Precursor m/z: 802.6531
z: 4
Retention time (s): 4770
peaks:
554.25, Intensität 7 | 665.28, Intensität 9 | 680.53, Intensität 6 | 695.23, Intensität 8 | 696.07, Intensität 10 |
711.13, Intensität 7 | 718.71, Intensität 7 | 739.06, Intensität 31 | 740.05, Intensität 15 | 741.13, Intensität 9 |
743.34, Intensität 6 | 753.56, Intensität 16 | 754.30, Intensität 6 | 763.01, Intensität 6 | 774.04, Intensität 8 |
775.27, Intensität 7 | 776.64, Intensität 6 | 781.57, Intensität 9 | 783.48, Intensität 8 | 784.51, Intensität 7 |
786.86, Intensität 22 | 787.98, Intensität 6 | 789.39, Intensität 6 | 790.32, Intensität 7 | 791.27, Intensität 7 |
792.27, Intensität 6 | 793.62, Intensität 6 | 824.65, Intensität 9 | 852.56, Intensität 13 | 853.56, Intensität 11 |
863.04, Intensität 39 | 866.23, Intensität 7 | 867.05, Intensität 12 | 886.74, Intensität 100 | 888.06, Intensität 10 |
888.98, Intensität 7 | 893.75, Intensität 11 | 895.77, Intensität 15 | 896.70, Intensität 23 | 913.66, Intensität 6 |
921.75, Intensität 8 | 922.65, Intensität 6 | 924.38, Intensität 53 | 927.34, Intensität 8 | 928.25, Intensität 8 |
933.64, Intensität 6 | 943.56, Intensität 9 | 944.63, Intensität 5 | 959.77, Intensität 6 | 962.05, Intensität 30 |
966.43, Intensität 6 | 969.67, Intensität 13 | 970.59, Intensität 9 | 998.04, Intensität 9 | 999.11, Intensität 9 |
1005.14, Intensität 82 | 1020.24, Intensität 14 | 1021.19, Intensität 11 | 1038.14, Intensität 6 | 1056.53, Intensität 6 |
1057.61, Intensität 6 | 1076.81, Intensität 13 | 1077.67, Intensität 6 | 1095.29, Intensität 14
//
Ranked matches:
1. SNLLTQDNGILTFSNLSPGQYYFKPMMK: 99%
PTMs: none; Explained intensity: 13%; Bonds covered: 7 of 27; Protein's organism: Mus musculus; Order not shown by the fragments: S1-G9, F13-S14, N15-L16, S17-Y22, F23-K28
What each peak is: [(739.06, "y12^2+"), (781.57, "y6"), (852.56, "y14^2+"), (943.56, "b9"), (969.67, "y16^2+"), (1020.24, "y17^2+"), (1056.53, "b10"), (1076.81, "y18^2+")]

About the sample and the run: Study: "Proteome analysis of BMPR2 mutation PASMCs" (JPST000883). Sample organism: Mus musculus. Sample conditions: material: pulmonary artery smooth muscle cells; treatment: hypoxia. Proteins were digested with trypsin. MS/MS acquired on Orbitrap Fusion ETD. Low-resolution MS/MS; allow 0.5 m/z on fragment masses.